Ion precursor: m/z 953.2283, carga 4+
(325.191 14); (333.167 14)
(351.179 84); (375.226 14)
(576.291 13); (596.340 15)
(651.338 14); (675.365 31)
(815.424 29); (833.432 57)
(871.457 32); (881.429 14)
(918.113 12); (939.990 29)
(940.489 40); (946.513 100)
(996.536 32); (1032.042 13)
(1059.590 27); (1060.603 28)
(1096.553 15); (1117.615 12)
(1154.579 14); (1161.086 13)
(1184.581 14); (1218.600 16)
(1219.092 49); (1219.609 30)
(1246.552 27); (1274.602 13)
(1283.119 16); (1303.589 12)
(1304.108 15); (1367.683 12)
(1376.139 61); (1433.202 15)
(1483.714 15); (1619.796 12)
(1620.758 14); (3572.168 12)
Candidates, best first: {"VNHPQVSALLGEEDEEALHYLTRVEVTEFEDIK": 0.99}
Mods: none
What each peak is:
* 325.19 = internal PQV
* 333.17 = b3-H2O
* 351.18 = b3
* 375.23 = y3
* 576.29 = b5
* 596.34 = internal PQVSAL
* 651.34 = y5
* 675.37 = b6
* 815.42 = b8-H2O
* 833.43 = b8
* 871.46 = y14++
* 881.43 = y7
* 939.99 = y15++
* 940.49 = y15++ M+1
* 946.51 = b9
* 996.54 = y16++
* 1032.04 = y17++
* 1059.59 = b10
* 1060.60 = b10 M+1
* 1096.55 = y18++
* 1161.09 = y19++
* 1218.60 = y20++
* 1274.60 = y21-NH3++
* 1283.12 = y21++
* 1376.14 = y23++

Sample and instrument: The sample derives from Homo sapiens. Recorded for this sample: material: cultured colon cancer cells; method: Q Exactive LC-MS/MS. Fragmentation | HCD.